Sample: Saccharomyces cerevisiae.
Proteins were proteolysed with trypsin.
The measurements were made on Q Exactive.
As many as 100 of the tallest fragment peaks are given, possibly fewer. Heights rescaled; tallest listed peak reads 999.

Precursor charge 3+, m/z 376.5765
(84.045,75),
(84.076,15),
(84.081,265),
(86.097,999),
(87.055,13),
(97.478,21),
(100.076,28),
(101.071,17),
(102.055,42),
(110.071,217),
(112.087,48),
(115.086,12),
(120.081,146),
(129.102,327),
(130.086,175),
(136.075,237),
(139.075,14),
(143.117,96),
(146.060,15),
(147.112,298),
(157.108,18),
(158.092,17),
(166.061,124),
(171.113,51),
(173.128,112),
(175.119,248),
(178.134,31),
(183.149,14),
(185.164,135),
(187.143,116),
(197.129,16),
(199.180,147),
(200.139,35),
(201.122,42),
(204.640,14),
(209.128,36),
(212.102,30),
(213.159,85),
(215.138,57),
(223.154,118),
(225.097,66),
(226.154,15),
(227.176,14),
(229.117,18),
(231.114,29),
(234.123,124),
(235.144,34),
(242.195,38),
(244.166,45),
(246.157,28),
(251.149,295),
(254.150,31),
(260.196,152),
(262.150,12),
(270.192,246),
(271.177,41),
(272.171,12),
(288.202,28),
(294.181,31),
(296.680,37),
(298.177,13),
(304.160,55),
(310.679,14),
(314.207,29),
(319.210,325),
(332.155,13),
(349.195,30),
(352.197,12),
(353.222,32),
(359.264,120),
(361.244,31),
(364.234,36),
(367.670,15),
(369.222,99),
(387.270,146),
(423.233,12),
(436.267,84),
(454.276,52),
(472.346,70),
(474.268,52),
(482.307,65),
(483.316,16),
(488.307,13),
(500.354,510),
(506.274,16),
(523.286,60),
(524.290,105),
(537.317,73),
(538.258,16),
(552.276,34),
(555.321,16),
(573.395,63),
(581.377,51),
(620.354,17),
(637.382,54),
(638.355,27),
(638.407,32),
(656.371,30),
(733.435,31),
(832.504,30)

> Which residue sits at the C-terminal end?
That is lysine (K).

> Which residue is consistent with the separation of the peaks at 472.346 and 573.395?
Measured gap 101.049 versus residue mass 101.048: a match to threonine (T).

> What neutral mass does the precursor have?
1126.708 Da [(m/z − 1.00728) × 3].

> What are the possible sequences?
{"RLPSTTIVIK": "99%"}

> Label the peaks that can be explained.
84.081 (imm(K-17)), 86.097 (imm(L/I)), 112.087 (imm(R-17)), 129.102 (y1-18), 130.086 (y1-17), 147.112 (y1), 175.119 (b3-18(2+)), 242.195 (a2), 260.196 (y2), 270.192 (b2), 298.177 (int LPS), 314.207 (int TIV), 359.264 (y3), 436.267 (b4-18), 454.276 (b4), 472.346 (y4), 482.307 (b9-18(2+)), 537.317 (b5-18), 555.321 (b5), 573.395 (y5), 638.355 (b6-18), 656.371 (b6)